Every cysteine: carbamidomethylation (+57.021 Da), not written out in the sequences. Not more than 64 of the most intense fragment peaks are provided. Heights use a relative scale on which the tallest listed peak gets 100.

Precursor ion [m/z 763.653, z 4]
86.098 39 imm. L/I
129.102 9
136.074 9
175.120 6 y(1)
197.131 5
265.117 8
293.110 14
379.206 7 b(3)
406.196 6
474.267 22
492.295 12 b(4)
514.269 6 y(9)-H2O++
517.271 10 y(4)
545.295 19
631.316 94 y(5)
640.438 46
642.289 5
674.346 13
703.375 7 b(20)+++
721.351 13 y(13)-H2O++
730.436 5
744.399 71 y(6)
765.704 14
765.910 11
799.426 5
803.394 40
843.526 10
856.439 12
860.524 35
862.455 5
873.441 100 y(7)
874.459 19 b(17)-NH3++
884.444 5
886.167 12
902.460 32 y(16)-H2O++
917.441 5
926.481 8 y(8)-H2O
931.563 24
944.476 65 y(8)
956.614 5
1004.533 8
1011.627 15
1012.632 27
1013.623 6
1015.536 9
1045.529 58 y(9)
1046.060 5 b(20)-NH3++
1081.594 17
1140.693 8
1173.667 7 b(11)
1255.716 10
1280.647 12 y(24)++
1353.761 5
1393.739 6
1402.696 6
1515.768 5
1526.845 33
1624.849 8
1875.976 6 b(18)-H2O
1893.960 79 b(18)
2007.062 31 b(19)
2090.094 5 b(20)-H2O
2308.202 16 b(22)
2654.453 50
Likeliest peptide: QLHIPLGDISVGKFSDGEITAEINENVR (confidence 90%)
Mods: none
Monoisotopic mass: 3050.5673 Da
Matched intensity: 56%
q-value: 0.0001
Order taken from the database: Q1-H3, P5-V11, G12-E18, E25-V27

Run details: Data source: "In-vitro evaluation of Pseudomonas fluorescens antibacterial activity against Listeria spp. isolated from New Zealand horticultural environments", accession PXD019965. Sample: Pseudomonas fluorescens. Experimental condition: material: cells; medium: BHI broth; time: 24 h growth; extract: whole-cell lysate, tryptic digest. Proteolysis: trypsin. Mass spectrometer: TripleTOF 6600.